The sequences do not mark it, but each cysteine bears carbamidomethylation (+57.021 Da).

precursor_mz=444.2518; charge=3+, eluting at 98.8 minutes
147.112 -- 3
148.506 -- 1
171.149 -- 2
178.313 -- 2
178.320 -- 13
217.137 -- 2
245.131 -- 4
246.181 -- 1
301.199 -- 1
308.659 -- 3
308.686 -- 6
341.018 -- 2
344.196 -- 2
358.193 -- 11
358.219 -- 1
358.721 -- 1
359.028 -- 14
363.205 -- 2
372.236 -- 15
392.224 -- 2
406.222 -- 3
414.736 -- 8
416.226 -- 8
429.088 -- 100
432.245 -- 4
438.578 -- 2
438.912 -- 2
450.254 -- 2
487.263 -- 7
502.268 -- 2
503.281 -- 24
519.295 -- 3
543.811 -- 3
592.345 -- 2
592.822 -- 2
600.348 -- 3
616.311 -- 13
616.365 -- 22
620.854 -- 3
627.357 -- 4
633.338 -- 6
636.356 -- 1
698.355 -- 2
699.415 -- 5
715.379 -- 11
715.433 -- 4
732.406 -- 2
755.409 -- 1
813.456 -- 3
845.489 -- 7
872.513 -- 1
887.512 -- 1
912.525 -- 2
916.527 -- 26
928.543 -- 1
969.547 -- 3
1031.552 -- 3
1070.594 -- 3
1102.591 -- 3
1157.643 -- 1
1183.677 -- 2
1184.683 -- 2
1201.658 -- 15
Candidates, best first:
1. MLTGVNVLADAVK - confident, 99%
Precursor mass error: +0.7 ppm | Intensity explained: 52% | Measured neutral mass: 1329.734 Da | Order taken from the database: none
Assigned peaks: 916.527 c9, 503.281 y5, 616.365 y6, 1201.658 c12, 616.311 b6, 715.379 b7, 416.226 z4, 845.489 c8, 487.263 z5, 308.686 y6(2+), 633.338 c6, 699.415 z7, 432.245 y4, 715.433 y7, 245.131 b2, 1031.552 c10, 969.547 z10, 543.811 y11(2+), 1102.591 c11, 519.295 c5, 813.456 z8, 1070.594 z11, 600.348 z6, 147.112 y1, 438.912 parent-NH3(3+) isotope, 438.578 parent-NH3(3+), 363.205 c3, 502.268 b5, 1184.683 z12+H, 732.406 c7, 592.345 z12(2+), 217.137 a2, 912.525 z9, 698.355 b7-NH3, 1183.677 z12, 928.543 y9, 246.181 y2, 358.219 y7(2+), 301.199 z3

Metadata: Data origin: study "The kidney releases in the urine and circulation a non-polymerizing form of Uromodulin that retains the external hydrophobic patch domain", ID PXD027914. Conditions of this sample: organism: Homo sapiens; method: Orbitrap Fusion Lumos, trypsin digest, EThcD. Digest: trypsin. Fragmentation was done with EThcD.